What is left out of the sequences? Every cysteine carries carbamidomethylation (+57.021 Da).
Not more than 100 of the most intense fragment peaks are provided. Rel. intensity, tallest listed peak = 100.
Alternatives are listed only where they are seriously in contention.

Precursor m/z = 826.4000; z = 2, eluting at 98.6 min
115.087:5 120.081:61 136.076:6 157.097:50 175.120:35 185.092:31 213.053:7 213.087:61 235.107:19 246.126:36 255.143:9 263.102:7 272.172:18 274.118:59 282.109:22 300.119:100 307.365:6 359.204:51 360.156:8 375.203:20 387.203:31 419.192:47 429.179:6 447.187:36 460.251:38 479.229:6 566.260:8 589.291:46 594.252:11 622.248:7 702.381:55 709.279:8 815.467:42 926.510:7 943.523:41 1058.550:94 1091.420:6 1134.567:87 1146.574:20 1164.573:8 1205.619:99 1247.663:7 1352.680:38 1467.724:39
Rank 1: SPDFFDQLIETSPR (prob. 99%)
PTMs: none; Error: -2.1 ppm; Share of listed intensity explained: 78%; Cleavages seen: 12 of 13; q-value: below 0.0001
Peak assignments: 120.081 [imm F] | 157.097 [a_2] | 175.120 [y_1] | 185.092 [b_2] | 213.087 [int PD] | 235.107 [int DF-28] | 255.143 [y_2-17] | 263.102 [int DF] | 272.172 [y_2] | 282.109 [b_3-18] | 300.119 [b_3] | 359.204 [y_3] | 360.156 [int PDF] | 419.192 [a_4] | 429.179 [b_4-18] | 447.187 [b_4] | 460.251 [y_4] | 566.260 [a_5] | 589.291 [y_5] | 594.252 [b_5] | 622.248 [int PDFFD] | 702.381 [y_6] | 709.279 [b_6] | 815.467 [y_7] | 926.510 [y_8-17] | 943.523 [y_8] | 1058.550 [y_9] | 1205.619 [y_10] | 1352.680 [y_11] | 1467.724 [y_12]

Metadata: The analysed material came from Microbacterium sp. Experimental condition: strain: HG3. Enzyme: trypsin. Acquisition instrument: Q Exactive HF.